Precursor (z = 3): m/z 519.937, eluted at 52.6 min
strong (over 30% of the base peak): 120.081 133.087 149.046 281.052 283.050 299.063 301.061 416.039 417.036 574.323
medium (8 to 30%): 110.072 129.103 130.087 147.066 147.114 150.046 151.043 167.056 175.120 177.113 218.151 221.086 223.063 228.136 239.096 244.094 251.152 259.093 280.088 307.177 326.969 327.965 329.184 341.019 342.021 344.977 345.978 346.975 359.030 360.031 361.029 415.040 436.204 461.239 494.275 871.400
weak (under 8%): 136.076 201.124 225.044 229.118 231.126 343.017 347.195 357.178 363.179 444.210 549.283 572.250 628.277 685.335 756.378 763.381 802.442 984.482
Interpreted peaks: imm. H = 110.072, imm. F = 120.081, y1-H2O = 129.103, y1-NH3 = 130.087, y1 = 147.114, y2-NH3 = 201.124, y2 = 218.151, y4++ = 231.126, y3-H2O = 329.184, y3 = 347.195, int. LNE = 357.178, b3-H2O = 363.179, b7++ = 436.204, y4-NH3 = 444.210, y4 = 461.239, b4 = 494.275, b9++ = 549.283, y5 = 574.323, b6 = 756.378, y7 = 802.442, b7 = 871.400, b8 = 984.482
Proposed peptides:
1. DKHLFDDILNEAK: firm, 99%
PTMs: none
Cleavages seen: 8 of 12
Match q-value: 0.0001
Source protein: Mitochondrial chaperone BCS1 (BCS1, P32839)
Residues: 180-192
Species: Saccharomyces cerevisiae
Measured neutral mass: 1556.789 Da
Order not shown by the fragments: D1-L4, F5-D6

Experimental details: This sample is of Saccharomyces cerevisiae origin. Recorded for this sample: material: mitochondria; genotype: wild type; method: Orbitrap Exploris 480, DDA positive mode. Digestion enzyme: trypsin. Fragmentation was done with HCD.